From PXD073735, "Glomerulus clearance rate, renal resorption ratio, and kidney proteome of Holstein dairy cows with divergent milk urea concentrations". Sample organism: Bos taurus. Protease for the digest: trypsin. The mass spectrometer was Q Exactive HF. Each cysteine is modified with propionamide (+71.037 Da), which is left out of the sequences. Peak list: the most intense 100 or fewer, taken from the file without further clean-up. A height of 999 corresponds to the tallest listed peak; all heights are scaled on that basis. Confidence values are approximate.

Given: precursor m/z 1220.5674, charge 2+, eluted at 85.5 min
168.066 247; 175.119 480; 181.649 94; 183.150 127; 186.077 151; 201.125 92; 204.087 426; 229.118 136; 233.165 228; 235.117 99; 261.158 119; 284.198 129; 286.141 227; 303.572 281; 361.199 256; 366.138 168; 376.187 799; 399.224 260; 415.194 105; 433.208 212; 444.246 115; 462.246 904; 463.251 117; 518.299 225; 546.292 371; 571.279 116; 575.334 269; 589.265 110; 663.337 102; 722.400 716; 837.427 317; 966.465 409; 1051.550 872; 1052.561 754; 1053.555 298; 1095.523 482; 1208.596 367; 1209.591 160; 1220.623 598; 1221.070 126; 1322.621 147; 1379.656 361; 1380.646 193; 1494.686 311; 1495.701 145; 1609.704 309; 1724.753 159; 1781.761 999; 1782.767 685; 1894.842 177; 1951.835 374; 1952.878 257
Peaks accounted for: y1 +R at 175.12 | y2 +W at 361.20 | y3 +T at 462.25 | y4 +I at 575.33 | y5 +F at 722.40 | y6 +D at 837.43 | y7 +E at 966.47 | y8 +E at 1095.52 | y9 +L at 1208.60 | y10 +N at 1322.62 | y11 +G at 1379.66 | y12 +D at 1494.69 | y13 +D at 1609.70 | y14 +D at 1724.75 | y15 +G at 1781.76 | y16 +L at 1894.84 | b2 +IF at 261.16 | b3 +D at 376.19 | b5 +LG at 546.29 | a2 at 233.17 | a5 at 518.30 | int. DL-CO at 201.13 | int. DL at 229.12 | int. LGL at 284.20 | int. DLG at 286.14 | int. DLGL at 399.22 | int. FDLG at 433.21 | y3 isotope at 463.25 | y9 isotope at 1209.59 | y12 isotope at 1495.70 | y15 isotope at 1782.77
Proposed peptide: IFDLGLGDDDGNLEEDFITWR
P(correct): 0.99
Molecular formula: C109H158N26O38
Precursor mass error: -1.1 ppm
Bonds covered: 18 of 20
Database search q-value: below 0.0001
Protein match: NADPH--cytochrome P450 reductase (POR, Q3SYT8)
Taxon: Bos taurus
Residues the ladder does not order: I1-F2, L4-G5